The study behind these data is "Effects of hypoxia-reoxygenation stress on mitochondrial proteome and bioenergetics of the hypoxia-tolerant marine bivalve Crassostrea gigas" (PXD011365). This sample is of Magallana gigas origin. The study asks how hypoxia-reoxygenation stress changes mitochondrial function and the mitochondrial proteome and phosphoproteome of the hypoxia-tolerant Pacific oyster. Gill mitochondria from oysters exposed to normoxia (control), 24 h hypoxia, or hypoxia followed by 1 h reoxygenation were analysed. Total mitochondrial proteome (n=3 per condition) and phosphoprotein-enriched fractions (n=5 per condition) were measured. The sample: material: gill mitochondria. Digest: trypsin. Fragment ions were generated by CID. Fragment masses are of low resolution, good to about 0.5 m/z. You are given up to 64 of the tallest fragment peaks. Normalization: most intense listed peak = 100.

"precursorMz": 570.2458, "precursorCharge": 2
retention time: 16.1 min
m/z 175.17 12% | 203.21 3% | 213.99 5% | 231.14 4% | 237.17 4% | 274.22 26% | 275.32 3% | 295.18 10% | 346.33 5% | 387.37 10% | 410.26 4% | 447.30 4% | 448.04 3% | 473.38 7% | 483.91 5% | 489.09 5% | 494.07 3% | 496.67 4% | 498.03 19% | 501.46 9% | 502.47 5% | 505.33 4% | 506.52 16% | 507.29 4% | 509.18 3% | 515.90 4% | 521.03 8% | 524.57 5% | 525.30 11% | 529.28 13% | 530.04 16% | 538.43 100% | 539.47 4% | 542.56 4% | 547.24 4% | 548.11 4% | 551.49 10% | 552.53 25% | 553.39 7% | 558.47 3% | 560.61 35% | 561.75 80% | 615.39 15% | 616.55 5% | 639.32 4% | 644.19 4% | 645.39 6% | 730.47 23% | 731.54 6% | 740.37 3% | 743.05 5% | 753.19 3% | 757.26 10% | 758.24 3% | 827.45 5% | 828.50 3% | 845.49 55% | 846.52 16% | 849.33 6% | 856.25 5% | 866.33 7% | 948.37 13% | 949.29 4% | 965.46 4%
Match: M[+15.9949]M[+15.9949]DDNNLVR, probability 0.99
Monoisotopic mass: 1138.4747 Da
Intensity explained: 34%
Bond coverage: 7 of 8
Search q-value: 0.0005
Neutral mass: 1138.477 Da
Residues whose order the peaks leave open: none
Fragment assignments:
y1 175.17
y2 274.22
b2 295.18
y3 387.37
b3 410.26
y4 501.46
b4 525.30
y5 615.39
y5 iso1 616.55
b5 639.32
y6 730.47
y6 iso1 731.54
y7-H2O 827.45
y7 845.49
y7 iso1 846.52
b7-NH3 849.33
b7 866.33
b8-NH3 948.37
b8-NH3 iso1 949.29
b8 965.46